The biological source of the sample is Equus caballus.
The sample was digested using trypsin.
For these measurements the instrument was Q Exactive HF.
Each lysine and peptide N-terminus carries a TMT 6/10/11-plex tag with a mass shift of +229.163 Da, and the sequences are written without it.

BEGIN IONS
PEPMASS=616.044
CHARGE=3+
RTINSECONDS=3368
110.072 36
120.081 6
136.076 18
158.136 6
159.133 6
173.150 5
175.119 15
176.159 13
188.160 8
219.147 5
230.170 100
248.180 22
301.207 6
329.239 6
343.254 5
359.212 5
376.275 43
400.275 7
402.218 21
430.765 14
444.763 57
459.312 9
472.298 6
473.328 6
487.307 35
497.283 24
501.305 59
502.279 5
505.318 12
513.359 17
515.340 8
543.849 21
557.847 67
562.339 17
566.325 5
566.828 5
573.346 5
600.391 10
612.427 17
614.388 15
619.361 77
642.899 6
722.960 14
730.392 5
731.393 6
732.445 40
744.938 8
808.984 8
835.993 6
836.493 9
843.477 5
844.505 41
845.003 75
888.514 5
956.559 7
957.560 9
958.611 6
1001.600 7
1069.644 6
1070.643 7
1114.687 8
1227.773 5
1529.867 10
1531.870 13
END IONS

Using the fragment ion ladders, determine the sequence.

For precursor m/z 616.044 and charge 3+: neutral mass 1845.110 Da.

y series read C-terminus first; origin at water plus a proton (19.018):
y1 376.275: +357.257 = K(+229.16)
y2 505.318: +129.043 = E
y3 562.339: +57.021 = G
y4 619.361: +57.022 = G
y5 732.445: +113.084 = L/I
y7 958.611: +226.166 = maybe L/I + L/I
Step from the final y ion to the whole peptide (MH+): 887.51 = a gap (residues unknown)

Reading the b ions from the N-terminus, with a proton (1.007) as the start:
b2 402.218: +401.211 = maybe D + G, after taking off the terminal +229.16; order not shown
b4 888.514: +486.296 = maybe E + K(+229.16); order not shown
b5 1001.600: +113.086 = L/I
b6 1114.687: +113.087 = L/I
b7 1227.773: +113.086 = L/I

Reading, N- to C-terminus: <401.211><486.296>LLLGGEK (unresolved stretches are given as masses). Each L may be isoleucine.

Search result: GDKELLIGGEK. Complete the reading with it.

- [TMT6plex]-GD: calculated 401.211, observed 401.211
- K[TMT6plex]E: calculated 486.300, observed 486.296
Peptide mass: 1845.118 Da (calculated).

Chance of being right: 99%
Peak labels: 230.170 -> cleaved tag, 376.275 -> y1, 402.218 -> b2, 444.763 -> b4++, 487.307 -> y2-H2O, 501.305 -> b5++, 505.318 -> y2, 557.847 -> b6++, 562.339 -> y3, 600.391 -> int(KEL), 614.388 -> b7++, 619.361 -> y4, 642.899 -> b8++, 722.960 -> y9++, 732.445 -> y5, 888.514 -> b4, 958.611 -> y7, 1001.600 -> b5, 1069.644 -> y8-H2O, 1070.643 -> y8-H2O iso1, 1114.687 -> b6, 1227.773 -> b7